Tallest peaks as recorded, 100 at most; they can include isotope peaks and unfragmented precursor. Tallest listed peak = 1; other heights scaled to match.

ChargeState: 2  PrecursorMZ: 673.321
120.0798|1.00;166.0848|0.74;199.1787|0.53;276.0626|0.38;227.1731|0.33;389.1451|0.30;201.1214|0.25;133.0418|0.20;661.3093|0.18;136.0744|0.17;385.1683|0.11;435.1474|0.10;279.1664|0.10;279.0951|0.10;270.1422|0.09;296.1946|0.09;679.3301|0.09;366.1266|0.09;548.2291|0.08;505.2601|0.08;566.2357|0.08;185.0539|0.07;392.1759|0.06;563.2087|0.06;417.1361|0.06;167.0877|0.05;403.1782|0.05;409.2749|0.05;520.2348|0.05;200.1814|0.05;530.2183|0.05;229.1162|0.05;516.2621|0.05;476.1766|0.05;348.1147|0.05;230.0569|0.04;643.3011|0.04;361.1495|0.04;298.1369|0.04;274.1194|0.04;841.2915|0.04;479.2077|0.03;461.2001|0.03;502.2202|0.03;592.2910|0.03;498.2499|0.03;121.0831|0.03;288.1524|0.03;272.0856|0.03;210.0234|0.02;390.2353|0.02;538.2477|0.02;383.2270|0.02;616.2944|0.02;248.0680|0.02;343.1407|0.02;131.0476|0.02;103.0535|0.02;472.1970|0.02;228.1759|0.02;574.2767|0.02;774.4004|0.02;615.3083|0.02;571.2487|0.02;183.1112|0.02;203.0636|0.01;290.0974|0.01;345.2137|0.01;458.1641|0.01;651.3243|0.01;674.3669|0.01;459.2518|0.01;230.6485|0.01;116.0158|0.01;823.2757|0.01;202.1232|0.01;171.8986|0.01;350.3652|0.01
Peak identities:
* 166.0848 = y1 +F
* 279.1664 = y2 +L
* 227.1731 = b2 +LI
* 390.2353 = b3 +Y
* 505.2601 = b4 +D
* 592.2910 = b5 +S
* 574.2767 = b5-H2O
* 661.3093 = b6-H2O
* 774.4004 = b7-H2O
* 199.1787 = a2
* 183.1112 = internal-SL-H2O
* 185.0539 = internal-DS-H2O
* 201.1214 = internal-SL
* 203.0636 = internal-DS
* 229.1162 = internal-DL
* 248.0680 = internal-C[Carbamidomethyl]D-CO
* 270.1422 = internal-SSL-H2O
* 272.0856 = internal-DSS-H2O
* 274.1194 = internal-LC[Carbamidomethyl]
* 276.0626 = internal-C[Carbamidomethyl]D
* 279.0951 = internal-YD
* 288.1524 = internal-SSL
* 290.0974 = internal-DSS
* 343.1407 = internal-SLC[Carbamidomethyl]-H2O
* 348.1147 = internal-YDS-H2O
* 361.1495 = internal-SLC[Carbamidomethyl]
* 366.1266 = internal-YDS
* 389.1451 = internal-LC[Carbamidomethyl]D
* 392.1759 = internal-IYD
* 403.1782 = internal-DSSL
* 476.1766 = internal-SLC[Carbamidomethyl]D
* 479.2077 = internal-IYDS
* 120.0798 = imm. F
* 133.0418 = imm. C(cam)
* 136.0744 = imm. Y
* 121.0831 = imm. F iso1
* 167.0877 = y1 iso1
* 200.1814 = a2 iso1
* 202.1232 = internal-SL iso1
* 228.1759 = b2 iso1
Proposed sequence: LIYDSSLC[Carbamidomethyl]DLF (99%)
Theoretical neutral mass: 1344.6272 Da
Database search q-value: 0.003
Organism: Homo sapiens
Precursor neutral mass: 1344.627 Da
Termini: one end was not made by the enzyme

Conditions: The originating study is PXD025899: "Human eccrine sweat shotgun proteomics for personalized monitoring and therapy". The sample was prepared from Homo sapiens. Experimental condition: material: eccrine sweat; clinical group: healthy. The protease used was trypsin. The spectra were recorded on Q Exactive Plus. Note that fragments of known charge are reported as if singly charged.